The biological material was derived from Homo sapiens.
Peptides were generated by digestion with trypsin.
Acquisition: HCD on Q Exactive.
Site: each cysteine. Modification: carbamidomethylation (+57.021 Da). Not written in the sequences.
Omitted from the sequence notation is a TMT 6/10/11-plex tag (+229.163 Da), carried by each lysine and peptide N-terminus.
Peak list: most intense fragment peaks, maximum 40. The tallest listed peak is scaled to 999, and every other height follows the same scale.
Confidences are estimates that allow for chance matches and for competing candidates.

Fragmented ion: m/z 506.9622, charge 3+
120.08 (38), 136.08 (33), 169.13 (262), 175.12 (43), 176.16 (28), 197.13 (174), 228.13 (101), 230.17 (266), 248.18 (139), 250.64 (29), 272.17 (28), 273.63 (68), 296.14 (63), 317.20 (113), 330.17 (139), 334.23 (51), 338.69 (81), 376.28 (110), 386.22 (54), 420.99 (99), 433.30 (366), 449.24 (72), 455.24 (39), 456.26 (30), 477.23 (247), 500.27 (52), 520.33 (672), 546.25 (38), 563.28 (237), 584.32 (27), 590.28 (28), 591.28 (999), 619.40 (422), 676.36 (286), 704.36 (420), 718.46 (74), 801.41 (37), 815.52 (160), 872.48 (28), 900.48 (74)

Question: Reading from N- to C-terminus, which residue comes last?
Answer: Lysine [K].

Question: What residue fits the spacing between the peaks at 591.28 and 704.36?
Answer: Subtraction gives 113.08, which matches the residue mass of leucine or isoleucine (L/I) (113.08).

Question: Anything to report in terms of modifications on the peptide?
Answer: Modifications to report: none.

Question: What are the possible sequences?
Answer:
* SCNIPVVSGK, probability 99%

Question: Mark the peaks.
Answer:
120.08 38 ?
136.08 33 ?
169.13 262 PV-CO internal
175.12 43 ?
176.16 28 ?
197.13 174 PV internal
228.13 101 ?
230.17 266 tag ion
248.18 139 ?
250.64 29 ?
272.17 28 ?
273.63 68 ?
296.14 63 ?
317.20 113 b1
330.17 139 ?
334.23 51 ?
338.69 81 ?
376.28 110 y1
386.22 54 ?
420.99 99 ?
433.30 366 y2
449.24 72 a2
455.24 39 ?
456.26 30 ?
477.23 247 b2
500.27 52 ?
520.33 672 y3
546.25 38 ?
563.28 237 a3
584.32 27 ?
590.28 28 ?
591.28 999 b3
619.40 422 y4
676.36 286 a4
704.36 420 b4
718.46 74 y5
801.41 37 b5
815.52 160 y6
872.48 28 a6
900.48 74 b6

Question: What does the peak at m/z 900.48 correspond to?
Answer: The identity of the m/z 900.48 peak is b6: the first 6 residues (SCNIPV), charge 1+.

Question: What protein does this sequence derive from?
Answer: Fibrinogen beta chain (FGB, P02675), residues 230 to 239.

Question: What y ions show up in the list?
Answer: y1, y2, y3, y4, y5 and y6.

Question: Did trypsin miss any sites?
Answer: No, none.